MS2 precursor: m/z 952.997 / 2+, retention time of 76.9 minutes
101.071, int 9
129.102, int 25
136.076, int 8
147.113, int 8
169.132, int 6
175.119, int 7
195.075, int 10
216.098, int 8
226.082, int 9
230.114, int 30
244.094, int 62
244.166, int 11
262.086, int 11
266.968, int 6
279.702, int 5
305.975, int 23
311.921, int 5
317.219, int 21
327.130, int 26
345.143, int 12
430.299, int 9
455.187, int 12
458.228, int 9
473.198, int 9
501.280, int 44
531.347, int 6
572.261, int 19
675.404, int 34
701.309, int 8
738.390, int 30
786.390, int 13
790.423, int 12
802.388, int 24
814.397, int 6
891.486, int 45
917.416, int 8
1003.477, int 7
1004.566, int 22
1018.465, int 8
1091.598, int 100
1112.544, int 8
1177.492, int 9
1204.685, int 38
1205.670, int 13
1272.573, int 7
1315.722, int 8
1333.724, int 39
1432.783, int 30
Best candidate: NETQVEISLTDGSTLGLK
Reliability: 99%
Modifications: none
Molecular formula: C80H137N21O32
Intensity explained: 70%
Protein's organism: Clostridioides difficile
Fragment matches: y1+ = 147.113, y3+ = 317.219, y4+ = 430.299, y5+ = 531.347, y7+ = 675.404, y8+ = 790.423, y9+ = 891.486, y10+ = 1004.566, y11+ = 1091.598, y12+ = 1204.685, y13+ = 1333.724, y14+ = 1432.783, b2+ = 244.094, b3+ = 345.143, b4+ = 473.198, b5+ = 572.261, b6+ = 701.309, b7+ = 814.397, y1-H2O+ = 129.102, y13-H2O+ = 1315.722, b2-H2O+ = 226.082, b3-H2O+ = 327.130, b4-H2O+ = 455.187, a2+ = 216.098, int(TQ) = 230.114, int(ETQV) = 458.228, immonium Q = 101.071

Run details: Sample: Clostridioides difficile 630. Conditions of this sample: strain: 630; material: spores; extract: total spore proteins, urea 8 M. The protease used was trypsin. Run on Q Exactive HF, fragmented with HCD.